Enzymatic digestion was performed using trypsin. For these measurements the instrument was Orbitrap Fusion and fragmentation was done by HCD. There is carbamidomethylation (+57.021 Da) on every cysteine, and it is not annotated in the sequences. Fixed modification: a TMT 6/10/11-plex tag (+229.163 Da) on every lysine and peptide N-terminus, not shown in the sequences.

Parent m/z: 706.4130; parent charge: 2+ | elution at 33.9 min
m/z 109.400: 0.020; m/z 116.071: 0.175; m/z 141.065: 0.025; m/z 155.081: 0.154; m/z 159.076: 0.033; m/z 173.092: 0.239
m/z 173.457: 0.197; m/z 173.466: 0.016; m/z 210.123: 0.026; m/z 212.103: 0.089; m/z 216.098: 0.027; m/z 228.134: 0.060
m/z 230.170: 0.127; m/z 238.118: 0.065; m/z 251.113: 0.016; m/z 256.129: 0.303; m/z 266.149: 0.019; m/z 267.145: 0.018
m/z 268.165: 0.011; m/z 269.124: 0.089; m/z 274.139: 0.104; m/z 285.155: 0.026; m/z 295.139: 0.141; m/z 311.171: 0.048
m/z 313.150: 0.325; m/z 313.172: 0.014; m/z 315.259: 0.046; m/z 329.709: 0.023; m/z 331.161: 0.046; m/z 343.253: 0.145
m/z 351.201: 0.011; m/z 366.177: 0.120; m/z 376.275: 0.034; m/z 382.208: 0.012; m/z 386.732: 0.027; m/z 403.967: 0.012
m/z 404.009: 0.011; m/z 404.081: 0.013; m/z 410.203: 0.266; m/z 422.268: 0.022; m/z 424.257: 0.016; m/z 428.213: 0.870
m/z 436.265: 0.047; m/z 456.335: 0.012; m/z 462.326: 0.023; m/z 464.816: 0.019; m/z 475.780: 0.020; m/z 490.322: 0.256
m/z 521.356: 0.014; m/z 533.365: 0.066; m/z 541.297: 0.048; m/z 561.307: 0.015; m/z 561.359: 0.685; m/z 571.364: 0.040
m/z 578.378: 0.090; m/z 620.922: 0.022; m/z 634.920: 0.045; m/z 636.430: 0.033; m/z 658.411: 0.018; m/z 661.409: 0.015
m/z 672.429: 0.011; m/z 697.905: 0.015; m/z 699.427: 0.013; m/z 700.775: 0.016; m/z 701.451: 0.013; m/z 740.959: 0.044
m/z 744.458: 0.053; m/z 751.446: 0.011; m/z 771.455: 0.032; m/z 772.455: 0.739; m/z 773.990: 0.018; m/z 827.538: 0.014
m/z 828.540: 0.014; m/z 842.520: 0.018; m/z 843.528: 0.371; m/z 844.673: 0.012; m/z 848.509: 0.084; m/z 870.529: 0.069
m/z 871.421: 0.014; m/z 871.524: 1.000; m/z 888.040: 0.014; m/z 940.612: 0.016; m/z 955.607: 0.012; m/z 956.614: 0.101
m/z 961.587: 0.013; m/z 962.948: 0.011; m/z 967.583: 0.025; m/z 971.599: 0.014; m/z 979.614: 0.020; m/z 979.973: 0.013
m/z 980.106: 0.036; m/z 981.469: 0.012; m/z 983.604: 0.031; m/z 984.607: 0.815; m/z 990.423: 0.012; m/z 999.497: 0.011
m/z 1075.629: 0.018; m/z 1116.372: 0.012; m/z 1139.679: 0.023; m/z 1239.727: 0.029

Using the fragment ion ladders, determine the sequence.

For the precursor at m/z 706.4130 in charge state 2+, the neutral mass is 1410.811 Da.

y series, C-terminal end first, starting from the mass of water plus a proton (19.018):
y1 116.071: +97.053 = P
y2 173.092: +57.021 = G
y3 274.139: +101.047 = T
y4 331.161: +57.022 = G
y5 428.213: +97.052 = P
y6 541.297: +113.084 = L/I
Going from the last y ion to the whole peptide (MH+): 870.52 = a gap that this step does not resolve

b ladder as read from the N-terminus, with a proton (1.007) as the base:
b1 343.253: +342.246 = L/I with the terminal +229.16
b2 490.322: +147.069 = F
b3 561.359: +71.037 = A
b4 658.411: +97.052 = P
b5 772.455: +114.044 = N
b6 871.524: +99.069 = V
b7 984.607: +113.083 = L/I
b ion 1239.727: +255.120 = a gap that this step does not resolve
Subtracting water and the last b ion from MH+: 154.08 = a gap consistent with G + P

LFAPNVLPGTGP is the matched peptide, and its calculated mass is 1410.807 Da. These steps cannot tell L from I.

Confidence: confident, 99%
Assignments: 116.071 = y1 | 141.065 = int(GT-H2O) | 155.081 = y2-H2O | 159.076 = int(GT) | 173.092 = y2 | 212.103 = int(PN) | 216.098 = int(GTG) | 230.170 = whole tag | 256.129 = y3-H2O | 268.165 = int(LPG) | 274.139 = y3 | 311.171 = int(PNV) | 313.150 = y4-H2O | 315.259 = a1 | 331.161 = y4 | 343.253 = b1 | 382.208 = int(APNV) | 410.203 = y5-H2O | 424.257 = int(PNVL) | 428.213 = y5 | 462.326 = a2 | 490.322 = b2 | 533.365 = a3 | 541.297 = y6 | 561.359 = b3 | 658.411 = b4 | 744.458 = a5 | 772.455 = b5 | 843.528 = a6 | 871.524 = b6 | 956.614 = a7 | 967.583 = b7-NH3 | 984.607 = b7 | 1239.727 = b10
Further peaks fit a co-eluting peptide: LIDKINLPDFLK (3+, m/z 706.12): 376.275 = y1 | 456.335 = b2 | 571.364 = b3 | 636.430 = y3 | 848.509 = y5 | 961.587 = y6 | 1075.629 = y7